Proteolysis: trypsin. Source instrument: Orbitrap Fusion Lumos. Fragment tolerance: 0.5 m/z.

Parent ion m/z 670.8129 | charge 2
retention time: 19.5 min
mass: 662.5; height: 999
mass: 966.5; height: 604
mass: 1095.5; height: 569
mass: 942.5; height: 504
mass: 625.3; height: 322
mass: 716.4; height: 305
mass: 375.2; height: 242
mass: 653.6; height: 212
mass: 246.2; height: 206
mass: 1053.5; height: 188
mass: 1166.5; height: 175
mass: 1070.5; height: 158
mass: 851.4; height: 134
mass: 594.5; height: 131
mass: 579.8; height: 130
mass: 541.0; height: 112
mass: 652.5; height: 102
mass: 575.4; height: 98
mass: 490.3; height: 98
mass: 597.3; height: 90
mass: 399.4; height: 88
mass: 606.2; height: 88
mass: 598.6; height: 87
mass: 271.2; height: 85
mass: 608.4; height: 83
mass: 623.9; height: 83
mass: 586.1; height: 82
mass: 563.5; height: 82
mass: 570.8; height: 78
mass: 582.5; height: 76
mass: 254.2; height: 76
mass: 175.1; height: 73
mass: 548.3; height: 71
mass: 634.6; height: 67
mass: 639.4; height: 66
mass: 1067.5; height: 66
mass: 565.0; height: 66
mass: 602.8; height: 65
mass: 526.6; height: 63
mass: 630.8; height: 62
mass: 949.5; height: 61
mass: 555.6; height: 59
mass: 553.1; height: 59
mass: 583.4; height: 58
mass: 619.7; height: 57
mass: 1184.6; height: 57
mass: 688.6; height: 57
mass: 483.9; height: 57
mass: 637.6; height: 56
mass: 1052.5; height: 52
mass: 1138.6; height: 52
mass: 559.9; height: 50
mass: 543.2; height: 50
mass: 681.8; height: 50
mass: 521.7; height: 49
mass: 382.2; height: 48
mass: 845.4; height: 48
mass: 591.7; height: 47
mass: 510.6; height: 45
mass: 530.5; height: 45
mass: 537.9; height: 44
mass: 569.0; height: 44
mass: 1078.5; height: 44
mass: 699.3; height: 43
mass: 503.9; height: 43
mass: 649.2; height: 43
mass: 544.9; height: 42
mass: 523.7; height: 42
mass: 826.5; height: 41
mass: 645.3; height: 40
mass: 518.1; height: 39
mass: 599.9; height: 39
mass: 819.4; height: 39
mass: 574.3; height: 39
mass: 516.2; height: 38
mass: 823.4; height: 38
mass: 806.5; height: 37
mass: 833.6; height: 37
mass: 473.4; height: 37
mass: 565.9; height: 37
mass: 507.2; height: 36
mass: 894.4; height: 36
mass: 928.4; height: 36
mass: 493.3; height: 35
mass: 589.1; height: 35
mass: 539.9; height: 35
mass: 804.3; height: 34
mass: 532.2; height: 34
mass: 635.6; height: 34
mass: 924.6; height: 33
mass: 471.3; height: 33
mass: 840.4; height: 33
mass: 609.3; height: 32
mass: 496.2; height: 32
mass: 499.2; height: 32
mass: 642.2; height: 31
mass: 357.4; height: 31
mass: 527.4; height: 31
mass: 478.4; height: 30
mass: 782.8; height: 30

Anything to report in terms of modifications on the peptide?
No, none.

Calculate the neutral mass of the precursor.
1339.611 Da [(m/z − 1.00728) × 2].

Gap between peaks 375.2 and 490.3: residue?
The step is 115.1; aspartate (D) has residue mass 115.0 and matches it.

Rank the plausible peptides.
  NRQPEPEDEAR - high

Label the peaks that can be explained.
175.1	y1
246.2	y2
254.2	b2-NH3
271.2	b2
375.2	y3
382.2	b3-NH3
399.4	b3
478.4	b4-H2O
490.3	y4
496.2	b4
608.4	b5-NH3
609.3	b5-NH3 M+1
625.3	b5
699.3	y6-NH3
716.4	y6
845.4	y7
851.4	b7
942.5	y8
949.5	b8-NH3
966.5	b8
1052.5	y9-H2O
1053.5	y9-NH3
1067.5	a9
1070.5	y9
1078.5	b9-NH3
1095.5	b9
1166.5	b10

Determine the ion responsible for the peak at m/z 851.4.
m/z 851.4 is identified as b7, representing the first 7 residues (NRQPEPE), charge 1+.

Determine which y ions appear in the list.
y1, y2, y3, y4, y6, y7, y8 and y9.

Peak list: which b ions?
b2, b3, b4, b5, b7, b8, b9 and b10.